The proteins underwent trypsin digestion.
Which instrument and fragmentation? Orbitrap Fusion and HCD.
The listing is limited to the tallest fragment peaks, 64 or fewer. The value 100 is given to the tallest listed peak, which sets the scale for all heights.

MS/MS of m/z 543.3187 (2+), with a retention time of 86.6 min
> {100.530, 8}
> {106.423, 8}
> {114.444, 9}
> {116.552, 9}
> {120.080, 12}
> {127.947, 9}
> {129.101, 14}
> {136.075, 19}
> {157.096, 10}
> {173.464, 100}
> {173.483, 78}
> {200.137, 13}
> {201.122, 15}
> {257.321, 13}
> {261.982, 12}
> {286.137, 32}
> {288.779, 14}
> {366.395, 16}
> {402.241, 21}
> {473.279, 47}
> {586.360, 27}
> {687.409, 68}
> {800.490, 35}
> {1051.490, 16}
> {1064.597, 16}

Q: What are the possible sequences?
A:
* DGILTLAGLGR 99%

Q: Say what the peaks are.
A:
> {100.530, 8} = ?
> {106.423, 8} = ?
> {114.444, 9} = ?
> {116.552, 9} = ?
> {120.080, 12} = ?
> {127.947, 9} = ?
> {129.101, 14} = ?
> {136.075, 19} = ?
> {157.096, 10} = ?
> {173.464, 100} = ?
> {173.483, 78} = ?
> {200.137, 13} = ?
> {201.122, 15} = ?
> {257.321, 13} = ?
> {261.982, 12} = ?
> {286.137, 32} = b3
> {288.779, 14} = ?
> {366.395, 16} = ?
> {402.241, 21} = y4
> {473.279, 47} = y5
> {586.360, 27} = y6
> {687.409, 68} = y7
> {800.490, 35} = y8
> {1051.490, 16} = ?
> {1064.597, 16} = ?

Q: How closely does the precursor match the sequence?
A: Using the theoretical m/z of 543.3193, one obtains an error of -1.1 ppm.

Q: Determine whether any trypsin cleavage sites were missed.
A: Count: 0.